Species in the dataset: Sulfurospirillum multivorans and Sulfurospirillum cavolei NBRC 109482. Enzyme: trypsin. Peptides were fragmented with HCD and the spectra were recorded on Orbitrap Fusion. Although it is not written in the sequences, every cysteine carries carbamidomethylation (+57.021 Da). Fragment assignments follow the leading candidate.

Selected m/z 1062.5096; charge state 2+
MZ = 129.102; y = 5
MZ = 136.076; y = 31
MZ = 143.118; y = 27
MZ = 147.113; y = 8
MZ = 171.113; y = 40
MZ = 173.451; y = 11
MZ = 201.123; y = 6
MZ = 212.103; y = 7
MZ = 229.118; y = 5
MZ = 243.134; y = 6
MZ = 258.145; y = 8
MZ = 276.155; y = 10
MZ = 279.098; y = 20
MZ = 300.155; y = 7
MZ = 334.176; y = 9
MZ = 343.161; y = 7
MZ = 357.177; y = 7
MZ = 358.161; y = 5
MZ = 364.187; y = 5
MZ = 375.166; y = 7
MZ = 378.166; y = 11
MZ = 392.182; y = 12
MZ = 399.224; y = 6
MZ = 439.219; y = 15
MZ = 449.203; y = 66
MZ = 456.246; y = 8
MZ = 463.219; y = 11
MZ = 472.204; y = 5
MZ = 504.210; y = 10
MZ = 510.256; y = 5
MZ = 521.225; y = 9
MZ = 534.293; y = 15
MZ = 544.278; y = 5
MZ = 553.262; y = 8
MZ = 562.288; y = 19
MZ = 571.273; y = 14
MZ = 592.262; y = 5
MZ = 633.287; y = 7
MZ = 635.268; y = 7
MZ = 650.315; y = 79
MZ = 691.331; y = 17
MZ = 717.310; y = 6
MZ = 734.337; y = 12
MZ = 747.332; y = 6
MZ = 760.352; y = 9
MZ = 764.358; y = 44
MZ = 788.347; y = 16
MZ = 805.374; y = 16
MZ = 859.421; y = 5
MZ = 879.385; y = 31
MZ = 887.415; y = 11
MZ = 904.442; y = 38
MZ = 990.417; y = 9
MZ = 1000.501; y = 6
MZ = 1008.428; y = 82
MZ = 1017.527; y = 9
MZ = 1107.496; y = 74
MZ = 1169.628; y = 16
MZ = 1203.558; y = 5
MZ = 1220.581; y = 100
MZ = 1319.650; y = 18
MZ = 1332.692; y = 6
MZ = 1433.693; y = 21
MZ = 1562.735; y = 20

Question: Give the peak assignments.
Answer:
147.113 y1
276.155 y2
439.219 y3
553.262 y4
650.315 y5
764.358 y6
879.385 y7
1008.428 y8
1107.496 y9
1220.581 y10
1319.650 y11
1433.693 y12
1562.735 y13
171.113 b2
334.176 b3
449.203 b4
562.288 b5
691.331 b6
805.374 b7
904.442 b8
1017.527 b9
129.102 y1-H2O
258.145 y2-H2O
633.287 y5-NH3
747.332 y6-NH3
990.417 y8-H2O
1203.558 y10-NH3
544.278 b5-H2O
788.347 b7-NH3
887.415 b8-NH3
1000.501 b9-NH3
143.118 a2
534.293 a5
201.123 internal DI-CO
212.103 internal NP
229.118 internal DI
243.134 internal IE
279.098 internal YD
343.161 internal ENV
357.177 internal IEN
358.161 internal DIE
375.166 internal PNY
378.166 internal VYD
392.182 internal YDI
456.246 internal IENV
472.204 internal DIEN
504.210 internal PNYE
521.225 internal YDIE
136.076 immonium Y

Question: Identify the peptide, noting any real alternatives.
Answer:
#1 AVYDIENVLVEDNPNYEK [almost certain, 99%]